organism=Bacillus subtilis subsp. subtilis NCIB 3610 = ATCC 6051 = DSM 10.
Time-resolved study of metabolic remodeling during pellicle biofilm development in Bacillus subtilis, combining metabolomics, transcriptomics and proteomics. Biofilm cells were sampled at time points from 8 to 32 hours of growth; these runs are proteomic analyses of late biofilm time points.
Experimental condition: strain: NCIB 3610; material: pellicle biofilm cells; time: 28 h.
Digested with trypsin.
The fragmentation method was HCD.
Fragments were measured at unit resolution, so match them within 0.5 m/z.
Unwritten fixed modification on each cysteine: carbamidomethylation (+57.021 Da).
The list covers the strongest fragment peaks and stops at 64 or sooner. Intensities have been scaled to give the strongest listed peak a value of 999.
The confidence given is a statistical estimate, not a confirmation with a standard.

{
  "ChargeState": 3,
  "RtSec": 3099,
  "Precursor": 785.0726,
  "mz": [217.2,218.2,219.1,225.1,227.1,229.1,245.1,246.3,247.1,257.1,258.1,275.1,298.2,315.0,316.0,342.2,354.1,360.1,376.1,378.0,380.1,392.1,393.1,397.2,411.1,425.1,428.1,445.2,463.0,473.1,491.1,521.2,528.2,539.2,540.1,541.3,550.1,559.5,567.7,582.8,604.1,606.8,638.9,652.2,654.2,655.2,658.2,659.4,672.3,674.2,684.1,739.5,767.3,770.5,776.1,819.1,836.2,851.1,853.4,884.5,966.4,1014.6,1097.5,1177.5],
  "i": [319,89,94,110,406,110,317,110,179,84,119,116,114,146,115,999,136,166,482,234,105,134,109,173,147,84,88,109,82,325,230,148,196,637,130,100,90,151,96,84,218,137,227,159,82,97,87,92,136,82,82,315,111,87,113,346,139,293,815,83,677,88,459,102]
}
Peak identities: y5 (672.3) | y11^2+ (638.9) | y15^2+ (851.1) | b2 +(pyro)-QL (225.1) | b3 +E (354.1) | b4 +G (411.1) | b10^2+ (539.2)
Assignment: (pyro)-QLEGELPVLDLPADHARPPM(ox)R
Confidence: fairly confident, 90%
Modifications: cyclisation to pyroglutamate on the N-terminus and oxidation on M20 | Calculated monoisotopic mass: 2352.1896 Da | Precursor mass error: +2.7 ppm | Intensity explained: 13% | Backbone bonds with an ion: 6 of 20 | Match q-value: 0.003 | From protein: Plipastatin synthase subunit C (ppsC, P39847) | Protein's organism: Bacillus subtilis | Order not shown by the fragments: Q1-L2, E5-L6, P7-D10, L11-A16, R17-R21